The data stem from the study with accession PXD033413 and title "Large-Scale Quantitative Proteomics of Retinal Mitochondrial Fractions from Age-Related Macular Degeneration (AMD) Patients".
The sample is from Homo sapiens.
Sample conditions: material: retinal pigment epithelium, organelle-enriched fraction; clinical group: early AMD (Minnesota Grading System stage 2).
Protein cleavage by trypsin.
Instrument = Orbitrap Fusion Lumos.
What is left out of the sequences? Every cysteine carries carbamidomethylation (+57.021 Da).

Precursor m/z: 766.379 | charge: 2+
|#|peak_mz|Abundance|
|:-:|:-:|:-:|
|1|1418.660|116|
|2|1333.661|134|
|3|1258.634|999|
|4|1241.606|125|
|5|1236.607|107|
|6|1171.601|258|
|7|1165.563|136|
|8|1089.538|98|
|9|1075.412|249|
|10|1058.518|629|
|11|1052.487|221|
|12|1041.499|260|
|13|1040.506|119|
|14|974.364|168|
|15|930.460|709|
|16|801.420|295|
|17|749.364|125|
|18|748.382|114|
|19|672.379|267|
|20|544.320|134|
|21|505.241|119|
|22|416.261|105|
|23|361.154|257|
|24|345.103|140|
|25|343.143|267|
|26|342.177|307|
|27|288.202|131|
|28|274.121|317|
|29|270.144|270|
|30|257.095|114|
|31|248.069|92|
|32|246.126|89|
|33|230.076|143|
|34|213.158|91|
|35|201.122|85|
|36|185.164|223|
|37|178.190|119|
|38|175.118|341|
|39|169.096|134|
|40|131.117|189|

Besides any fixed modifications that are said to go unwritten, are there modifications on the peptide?
No modification to report.

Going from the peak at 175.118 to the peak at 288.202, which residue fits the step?
That is a gap of 113.084, so it matches leucine or isoleucine (L/I) (residue mass 113.084).

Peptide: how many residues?
The peptide has 12 residues.

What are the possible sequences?
ICSLQEEQQQLR [99%]

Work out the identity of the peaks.
y1 = 175.118, int(SL) = 201.122, a2 = 246.126, int(CS) = 248.069, b2 = 274.121, y2 = 288.202, b3-18 = 343.143, b3 = 361.154, y3 = 416.261, y4 = 544.320, y5 = 672.379, y6 = 801.420, y7 = 930.460, y8-18 = 1040.506, y8-17 = 1041.499, y8 = 1058.518, y9 = 1171.601, y10-17 = 1241.606, y10 = 1258.634, y11 = 1418.660

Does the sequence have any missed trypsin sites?
Count: 0.

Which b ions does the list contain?
b2 and b3.